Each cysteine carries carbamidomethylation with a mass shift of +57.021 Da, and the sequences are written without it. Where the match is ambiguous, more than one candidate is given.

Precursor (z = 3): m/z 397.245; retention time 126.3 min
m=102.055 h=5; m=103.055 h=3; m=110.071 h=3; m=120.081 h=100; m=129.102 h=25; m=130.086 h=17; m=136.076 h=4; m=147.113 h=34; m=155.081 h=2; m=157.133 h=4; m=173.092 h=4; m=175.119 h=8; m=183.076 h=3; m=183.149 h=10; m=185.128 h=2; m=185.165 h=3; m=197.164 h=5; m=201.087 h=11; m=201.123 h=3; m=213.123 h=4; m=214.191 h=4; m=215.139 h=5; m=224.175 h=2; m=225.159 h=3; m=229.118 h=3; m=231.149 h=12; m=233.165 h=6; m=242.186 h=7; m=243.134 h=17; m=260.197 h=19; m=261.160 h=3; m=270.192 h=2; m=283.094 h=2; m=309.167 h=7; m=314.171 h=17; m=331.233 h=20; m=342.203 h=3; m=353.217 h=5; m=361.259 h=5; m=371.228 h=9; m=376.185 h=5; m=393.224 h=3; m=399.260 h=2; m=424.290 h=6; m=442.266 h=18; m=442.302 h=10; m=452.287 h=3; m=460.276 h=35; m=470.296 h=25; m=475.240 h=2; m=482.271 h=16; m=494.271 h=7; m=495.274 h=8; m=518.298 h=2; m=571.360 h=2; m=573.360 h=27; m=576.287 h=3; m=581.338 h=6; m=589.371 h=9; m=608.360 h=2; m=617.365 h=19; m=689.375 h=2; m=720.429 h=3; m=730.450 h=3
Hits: {"KLLDFLEALK": "high"}
Calculated mass: 1188.7118 Da | Share of listed intensity explained: 76% | Backbone bonds with an ion: 7 of 9 | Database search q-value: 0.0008
Identified fragments: Imm-F (120.081), y4 (460.276), y1 (147.113), y5 (573.360), b4 (470.296), y1-H2O (129.102), y3 (331.233), b5 (617.365), y2 (260.197), y4-H2O (442.266), y1-NH3 (130.086), LE internal (243.134), LEA internal (314.171), EA internal (201.087), a4 (442.302), a5 (589.371), b2 (242.186), FL-CO internal (233.165), LE-CO internal (215.139), Imm-E (102.055), LDF internal (376.185), AL-CO internal (157.133), EA-CO internal (173.092), a2 (214.191), y6 (720.429), EA-H2O internal (183.076), FL internal (261.160), LLD internal (342.203), b4-H2O (452.287), LD-CO internal (201.123), b2-NH3 (225.159), b6 (730.450), LD internal (229.118), AL internal (185.128), b2-H2O (224.175)

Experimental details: Sample conditions: organism: microbial mat metagenome (Epsilon- and Gammaproteobacteria); material: filamentous microbial biofilm; setting: shallow-water marine gas vent, about 3 m depth; extract: total protein, Laemmli buffer and urea, in-gel trypsin digest; method: label-free nanoLC-MS/MS, C18, Q Exactive HF, data-dependent acquisition. Peptides were produced with trypsin as the protease.